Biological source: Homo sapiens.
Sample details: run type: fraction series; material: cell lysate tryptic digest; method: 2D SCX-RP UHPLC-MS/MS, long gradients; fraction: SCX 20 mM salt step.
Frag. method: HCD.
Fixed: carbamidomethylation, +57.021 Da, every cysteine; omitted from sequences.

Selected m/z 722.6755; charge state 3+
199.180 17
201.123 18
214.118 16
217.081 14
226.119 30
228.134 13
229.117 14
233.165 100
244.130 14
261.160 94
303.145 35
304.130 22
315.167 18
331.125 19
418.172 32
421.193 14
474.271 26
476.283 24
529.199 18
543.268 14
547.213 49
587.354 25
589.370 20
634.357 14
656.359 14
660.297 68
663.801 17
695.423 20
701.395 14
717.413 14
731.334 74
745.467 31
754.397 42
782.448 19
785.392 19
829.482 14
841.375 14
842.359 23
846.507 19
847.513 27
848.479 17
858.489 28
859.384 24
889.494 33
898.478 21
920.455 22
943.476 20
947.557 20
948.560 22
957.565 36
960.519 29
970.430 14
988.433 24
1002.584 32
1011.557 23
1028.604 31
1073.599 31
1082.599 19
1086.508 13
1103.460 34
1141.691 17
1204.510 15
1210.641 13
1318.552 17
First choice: LFVGGLNFNTDEQALEDHF (firm, 99%)
PTMs: none | Chemical formula: C98H140N24O32 | Explained intensity: 46% | Cleavages seen: 13 of 18 | Species: Homo sapiens | Residues whose order the peaks leave open: L1-F2, V3-G5, E12-Q13, H18-F19
Ions assigned:
199.180 17 ?
201.123 18 ?
214.118 16 int. VGG
217.081 14 int. TD
226.119 30 ?
228.134 13 int. LN
229.117 14 ?
233.165 100 a2
244.130 14 ?
261.160 94 b2
303.145 35 y2
304.130 22 ?
315.167 18 ?
331.125 19 int. NTD
418.172 32 y3
421.193 14 y7-H2O 2+
474.271 26 b5
476.283 24 ?
529.199 18 y4-H2O
543.268 14 ?
547.213 49 y4
587.354 25 b6
589.370 20 ?
634.357 14 ?
656.359 14 ?
660.297 68 y5
663.801 17 ?
695.423 20 ?
701.395 14 b7
717.413 14 ?
731.334 74 y6
745.467 31 ?
754.397 42 ?
782.448 19 ?
785.392 19 ?
829.482 14 ?
841.375 14 y7-H2O
842.359 23 y7-NH3
846.507 19 ?
847.513 27 ?
848.479 17 ?
858.489 28 ?
859.384 24 ?
889.494 33 ?
898.478 21 ?
920.455 22 ?
943.476 20 ?
947.557 20 ?
948.560 22 ?
957.565 36 ?
960.519 29 ?
970.430 14 y8-H2O
988.433 24 y8
1002.584 32 ?
1011.557 23 ?
1028.604 31 ?
1073.599 31 ?
1082.599 19 ?
1086.508 13 ?
1103.460 34 y9
1141.691 17 ?
1204.510 15 y10
1210.641 13 ?
1318.552 17 y11